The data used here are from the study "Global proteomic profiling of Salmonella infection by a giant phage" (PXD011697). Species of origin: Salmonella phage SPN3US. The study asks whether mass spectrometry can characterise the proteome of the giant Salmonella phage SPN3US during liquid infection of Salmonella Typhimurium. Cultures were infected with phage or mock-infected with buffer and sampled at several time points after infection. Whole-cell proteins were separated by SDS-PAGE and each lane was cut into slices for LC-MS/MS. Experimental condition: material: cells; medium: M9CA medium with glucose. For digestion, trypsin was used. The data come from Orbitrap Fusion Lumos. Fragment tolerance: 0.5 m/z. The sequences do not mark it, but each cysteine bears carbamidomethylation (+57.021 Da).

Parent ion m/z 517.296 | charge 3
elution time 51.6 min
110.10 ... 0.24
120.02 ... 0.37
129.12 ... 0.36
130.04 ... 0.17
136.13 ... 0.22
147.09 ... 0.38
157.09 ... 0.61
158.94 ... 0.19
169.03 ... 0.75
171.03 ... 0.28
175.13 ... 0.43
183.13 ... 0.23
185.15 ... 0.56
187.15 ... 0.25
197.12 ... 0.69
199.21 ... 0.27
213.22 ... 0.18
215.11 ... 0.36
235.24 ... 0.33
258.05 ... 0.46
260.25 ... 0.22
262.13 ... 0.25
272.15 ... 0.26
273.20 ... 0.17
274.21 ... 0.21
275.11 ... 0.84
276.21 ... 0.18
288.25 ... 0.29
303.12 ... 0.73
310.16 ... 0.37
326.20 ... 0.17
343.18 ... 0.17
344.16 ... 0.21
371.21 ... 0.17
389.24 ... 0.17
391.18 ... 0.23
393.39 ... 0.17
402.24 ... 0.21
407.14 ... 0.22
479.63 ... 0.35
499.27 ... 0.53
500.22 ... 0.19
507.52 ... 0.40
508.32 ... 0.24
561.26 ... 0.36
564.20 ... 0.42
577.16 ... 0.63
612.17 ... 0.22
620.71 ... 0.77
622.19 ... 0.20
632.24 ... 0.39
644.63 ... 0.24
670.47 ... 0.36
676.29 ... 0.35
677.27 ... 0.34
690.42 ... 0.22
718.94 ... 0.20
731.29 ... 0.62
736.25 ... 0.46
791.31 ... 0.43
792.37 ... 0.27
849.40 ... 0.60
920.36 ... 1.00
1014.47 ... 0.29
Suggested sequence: IPVLISNHDTALTR (secure, 99%)
Chemical formula: C68H116N20O21 | Calculated monoisotopic mass: 1548.8624 Da | Intensity explained: 26% | Observed mass: 1548.866 Da | Stretches of unproven order: S6-N7, T10-A11, L12-T13
Peak annotations:
110.10 ... 0.24 (immonium H)
120.02 ... 0.37 (unassigned)
129.12 ... 0.36 (unassigned)
130.04 ... 0.17 (unassigned)
136.13 ... 0.22 (unassigned)
147.09 ... 0.38 (unassigned)
157.09 ... 0.61 (y(1)-H2O+)
158.94 ... 0.19 (unassigned)
169.03 ... 0.75 (unassigned)
171.03 ... 0.28 (unassigned)
175.13 ... 0.43 (y(1)+)
183.13 ... 0.23 (a(2)+)
185.15 ... 0.56 (unassigned)
187.15 ... 0.25 (unassigned)
197.12 ... 0.69 (unassigned)
199.21 ... 0.27 (unassigned)
213.22 ... 0.18 (unassigned)
215.11 ... 0.36 (unassigned)
235.24 ... 0.33 (unassigned)
258.05 ... 0.46 (unassigned)
260.25 ... 0.22 (unassigned)
262.13 ... 0.25 (unassigned)
272.15 ... 0.26 (unassigned)
273.20 ... 0.17 (unassigned)
274.21 ... 0.21 (unassigned)
275.11 ... 0.84 (unassigned)
276.21 ... 0.18 (unassigned)
288.25 ... 0.29 (unassigned)
303.12 ... 0.73 (unassigned)
310.16 ... 0.37 (b(3)+)
326.20 ... 0.17 (unassigned)
343.18 ... 0.17 (unassigned)
344.16 ... 0.21 (unassigned)
371.21 ... 0.17 (y(3)-H2O+)
389.24 ... 0.17 (y(3)+)
391.18 ... 0.23 (unassigned)
393.39 ... 0.17 (unassigned)
402.24 ... 0.21 (unassigned)
407.14 ... 0.22 (y(7)++)
479.63 ... 0.35 (y(13)+++)
499.27 ... 0.53 (unassigned)
500.22 ... 0.19 (unassigned)
507.52 ... 0.40 (y(9)++)
508.32 ... 0.24 (unassigned)
561.26 ... 0.36 (y(5)+)
564.20 ... 0.42 (y(10)++)
577.16 ... 0.63 (unassigned)
612.17 ... 0.22 (unassigned)
620.71 ... 0.77 (y(11)++)
622.19 ... 0.20 (unassigned)
632.24 ... 0.39 (unassigned)
644.63 ... 0.24 (unassigned)
670.47 ... 0.36 (y(12)++)
676.29 ... 0.35 (y(6)+)
677.27 ... 0.34 (unassigned)
690.42 ... 0.22 (unassigned)
718.94 ... 0.20 (y(13)++)
731.29 ... 0.62 (unassigned)
736.25 ... 0.46 (unassigned)
791.31 ... 0.43 (unassigned)
792.37 ... 0.27 (unassigned)
849.40 ... 0.60 (unassigned)
920.36 ... 1.00 (unassigned)
1014.47 ... 0.29 (y(9)+)